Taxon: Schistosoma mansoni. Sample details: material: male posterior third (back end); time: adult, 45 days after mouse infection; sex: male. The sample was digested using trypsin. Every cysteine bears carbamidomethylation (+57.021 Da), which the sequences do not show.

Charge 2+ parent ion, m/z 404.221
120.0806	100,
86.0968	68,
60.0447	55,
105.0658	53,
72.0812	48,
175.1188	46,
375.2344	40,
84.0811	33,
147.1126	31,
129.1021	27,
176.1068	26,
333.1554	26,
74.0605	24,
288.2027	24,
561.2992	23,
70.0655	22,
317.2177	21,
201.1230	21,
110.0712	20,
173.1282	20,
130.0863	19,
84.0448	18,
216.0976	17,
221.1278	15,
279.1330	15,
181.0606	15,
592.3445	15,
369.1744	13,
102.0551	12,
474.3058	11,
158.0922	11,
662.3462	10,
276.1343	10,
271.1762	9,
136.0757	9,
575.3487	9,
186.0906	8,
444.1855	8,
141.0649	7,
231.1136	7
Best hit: SQFQGIK
How sure: strong
Calculated mass: 806.4287 Da | Explained intensity: 44% | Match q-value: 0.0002 | Organism: Schistosoma mansoni | Stretches of unproven order: S1-Q2, F3-Q4, G5-I6
Ions assigned:
147.1126  y1
317.2177  y3
592.3445  y5
216.0976  b2
129.1021  y1-H2O
130.0863  y1-NH3
60.0447  a1
333.1554  int. FQG
84.0448  Imm-Q-NH3
84.0811  Imm-K-NH3
86.0968  Imm-L/I
120.0806  Imm-F